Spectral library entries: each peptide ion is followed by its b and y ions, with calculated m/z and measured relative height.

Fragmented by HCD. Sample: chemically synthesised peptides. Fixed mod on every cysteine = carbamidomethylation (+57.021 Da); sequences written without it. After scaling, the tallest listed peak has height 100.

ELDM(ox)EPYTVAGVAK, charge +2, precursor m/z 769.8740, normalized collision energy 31
147.113 [100%] <y1>;
218.150 [47%] <y2>;
243.134 [43%] <b2>;
317.218 [9%] <y3>;
358.161 [34%] <b3>;
374.240 [17%] <y4>;
445.277 [71%] <y5>;
453.258 [6%] <y9^2>;
505.196 [24%] <b4>;
544.345 [9%] <y6>;
634.239 [1%] <b5>;
645.393 [17%] <y7>;
808.456 [3%] <y8>;
894.355 [4%] <b7>;
905.509 [67%] <y9>;
1034.552 [2%] <y10>;
1222.530 [1%] <b11>;
1321.598 [2%] <b12>

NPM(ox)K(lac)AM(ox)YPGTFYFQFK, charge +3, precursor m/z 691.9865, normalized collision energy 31
147.113 [56%] <y1>;
212.103 [9%] <b2>;
280.131 [8%] <b4^2>;
294.181 [44%] <y2>;
315.649 [29%] <b5^2>;
359.138 [23%] <b3>;
389.167 [24%] <b6^2>;
422.240 [10%] <y3>;
519.258 [4%] <y8^2>;
567.785 [41%] <y9^2>;
569.308 [40%] <y4>;
630.292 [100%] <b5>;
732.372 [25%] <y5>;
758.352 [1%] <y12^2>;
777.327 [87%] <b6>;
826.860 [1%] <b13^2>;
879.440 [46%] <y6>;
940.390 [42%] <b7>;
980.488 [18%] <y7>;
1037.443 [2%] <b8>;
1037.509 [41%] <y8>;
1134.562 [53%] <y9>;
1195.512 [2%] <b10>;
1297.625 [8%] <y10>

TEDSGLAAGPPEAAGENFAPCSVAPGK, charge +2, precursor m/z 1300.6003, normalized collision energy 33
147.113 [10%] <y1>;
204.134 [13%] <y2>;
231.098 [8%] <b2>;
301.187 [100%] <y3>;
346.124 [6%] <b3>;
372.224 [47%] <y4>;
471.293 [7%] <y5>;
490.178 [6%] <b5>;
558.325 [6%] <y6>;
603.262 [8%] <b6>;
815.408 [76%] <y8>;
886.445 [13%] <y9>;
899.925 [11%] <y18^2>;
1147.556 [8%] <y11>;
1267.580 [7%] <b14>;
1333.620 [12%] <y13>;
1404.658 [8%] <y14>;
1798.843 [14%] <y18>;
1855.864 [14%] <y19>

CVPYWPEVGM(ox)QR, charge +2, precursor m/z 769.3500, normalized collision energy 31
175.119 [30%] <y1>;
303.178 [3%] <y2>;
416.703 [9%] <y7^2>;
507.234 [12%] <y4>;
509.742 [18%] <y8^2>;
520.222 [5%] <b4>;
591.274 [1%] <y9^2>;
606.303 [8%] <y5>;
639.800 [16%] <y10^2>;
689.335 [2%] <y11^2>;
735.345 [14%] <y6>;
832.398 [100%] <y7>;
1018.477 [18%] <y8>;
1181.541 [5%] <y9>;
1278.594 [32%] <y10>

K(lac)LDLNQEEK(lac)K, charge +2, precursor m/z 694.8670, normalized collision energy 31
147.113 [28%] <y1>;
314.207 [33%] <b2>;
347.229 [38%] <y2>;
429.234 [61%] <b3>;
476.271 [19%] <y3>;
480.753 [1%] <y7^2>;
542.318 [5%] <b4>;
605.314 [28%] <y4>;
621.814 [1%] <b9^2>;
656.361 [2%] <b5>;
733.373 [14%] <y5>;
784.420 [3%] <b6>;
847.416 [42%] <y6>;
913.463 [2%] <b7>;
960.500 [20%] <y7>;
1042.505 [4%] <b8>;
1075.527 [100%] <y8>;
1188.611 [19%] <y9>;
1242.621 [1%] <b9>

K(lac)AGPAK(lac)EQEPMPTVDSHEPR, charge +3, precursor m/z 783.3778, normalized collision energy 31
175.119 [12%] <y1>;
269.640 [3%] <y4^2>;
272.172 [100%] <y2>;
313.156 [1%] <y5^2>;
329.182 [15%] <b3>;
349.198 [6%] <b6^2>;
370.670 [3%] <y6^2>;
401.214 [8%] <y3>;
413.719 [3%] <b7^2>;
420.204 [4%] <y7^2>;
426.235 [2%] <b4>;
470.728 [1%] <y8^2>;
497.272 [7%] <b5>;
519.254 [23%] <y9^2>;
538.273 [16%] <y4>;
542.269 [1%] <b9^2>;
625.305 [7%] <y5>;
633.301 [11%] <y11^2>;
697.388 [12%] <b6>;
704.842 [4%] <b12^2>;
740.332 [29%] <y6>;
826.430 [6%] <b7>;
839.401 [5%] <y7>;
926.431 [1%] <y15^2>;
940.448 [4%] <y8>;
954.489 [1%] <b8>;
1010.476 [3%] <y17^2>;
1037.501 [26%] <y9>;
1038.981 [1%] <b18^2>;
1038.986 [1%] <y18^2>;
1083.532 [5%] <b9>;
1168.542 [7%] <y10>;
1265.594 [12%] <y11>;
1311.625 [3%] <b11>;
1394.637 [3%] <y12>;
1651.738 [2%] <y14>